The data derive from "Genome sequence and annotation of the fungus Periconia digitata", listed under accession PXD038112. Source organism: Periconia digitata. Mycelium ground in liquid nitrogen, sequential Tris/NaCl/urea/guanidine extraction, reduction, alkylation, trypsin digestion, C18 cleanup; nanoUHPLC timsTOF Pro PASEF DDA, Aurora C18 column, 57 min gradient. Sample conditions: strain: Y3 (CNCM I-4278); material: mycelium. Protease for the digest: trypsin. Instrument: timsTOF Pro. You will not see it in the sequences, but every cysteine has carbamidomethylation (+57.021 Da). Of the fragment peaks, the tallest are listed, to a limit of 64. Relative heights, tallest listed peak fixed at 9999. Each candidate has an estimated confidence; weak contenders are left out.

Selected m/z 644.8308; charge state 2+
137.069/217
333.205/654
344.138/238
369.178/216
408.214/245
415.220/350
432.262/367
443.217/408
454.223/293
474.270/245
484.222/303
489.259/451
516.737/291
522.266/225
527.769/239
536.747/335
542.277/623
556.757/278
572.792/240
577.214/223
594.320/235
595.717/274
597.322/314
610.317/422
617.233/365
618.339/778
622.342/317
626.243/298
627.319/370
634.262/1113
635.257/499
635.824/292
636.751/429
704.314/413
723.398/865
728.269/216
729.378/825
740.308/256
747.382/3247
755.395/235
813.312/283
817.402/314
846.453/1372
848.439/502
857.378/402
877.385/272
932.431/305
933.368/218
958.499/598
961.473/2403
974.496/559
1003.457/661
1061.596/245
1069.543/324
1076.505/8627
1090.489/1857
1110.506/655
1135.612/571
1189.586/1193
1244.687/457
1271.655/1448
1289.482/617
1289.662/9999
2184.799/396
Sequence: VIDDVEEGVSVK
Confidence: 0.99
Chemical formula: C55H93N13O22
Theoretical neutral mass: 1287.6558 Da
Precursor error: -6.8 ppm
Matched intensity: 40%
Cleavages seen: 8 of 11
Taxon: Periconia digitata
Fragment annotation: 333.205 [y3], 618.339 [y6], 747.382 [y7], 846.453 [y8], 961.473 [y9], 1076.505 [y10], 1189.586 [y11], 443.217 [b4], 542.277 [b5], 857.378 [b8], 729.378 [y7-H2O], 415.220 [y8-NH3^2], 635.824 [prec-H2O^2]